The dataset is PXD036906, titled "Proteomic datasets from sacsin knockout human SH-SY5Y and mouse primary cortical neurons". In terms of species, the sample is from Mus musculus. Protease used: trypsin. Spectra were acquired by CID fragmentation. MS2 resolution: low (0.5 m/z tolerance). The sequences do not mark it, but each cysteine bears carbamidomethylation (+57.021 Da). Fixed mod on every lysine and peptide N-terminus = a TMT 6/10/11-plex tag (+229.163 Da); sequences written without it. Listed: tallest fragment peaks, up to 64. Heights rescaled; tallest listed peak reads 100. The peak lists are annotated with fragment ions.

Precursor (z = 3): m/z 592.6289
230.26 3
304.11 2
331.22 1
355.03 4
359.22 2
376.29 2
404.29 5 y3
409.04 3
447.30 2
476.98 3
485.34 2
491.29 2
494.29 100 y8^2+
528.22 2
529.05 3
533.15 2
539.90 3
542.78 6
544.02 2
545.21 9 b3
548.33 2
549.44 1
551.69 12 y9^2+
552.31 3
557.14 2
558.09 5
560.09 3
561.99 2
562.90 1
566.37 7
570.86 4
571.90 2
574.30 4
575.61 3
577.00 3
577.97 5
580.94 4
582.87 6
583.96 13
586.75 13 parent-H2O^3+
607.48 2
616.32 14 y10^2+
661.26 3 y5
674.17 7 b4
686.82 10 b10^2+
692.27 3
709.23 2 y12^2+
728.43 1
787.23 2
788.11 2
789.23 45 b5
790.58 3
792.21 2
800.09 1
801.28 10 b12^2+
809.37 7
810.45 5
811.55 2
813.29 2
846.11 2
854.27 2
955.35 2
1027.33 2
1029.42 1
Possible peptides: {"EGEEN(+0.98)GLRQETQR": "99%"}
PTMs: deamidation on N5; Precursor mass error: +0.0 ppm; Explained intensity: 60%; Backbone bonds with an ion: 7 of 12; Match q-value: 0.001; From protein: R3H domain-containing protein 2 (R3hdm2, Q80TM6); Position in protein: 44-56; Residues the ladder does not order: G2-E3, G6-R8, Q9-E10, T11-Q12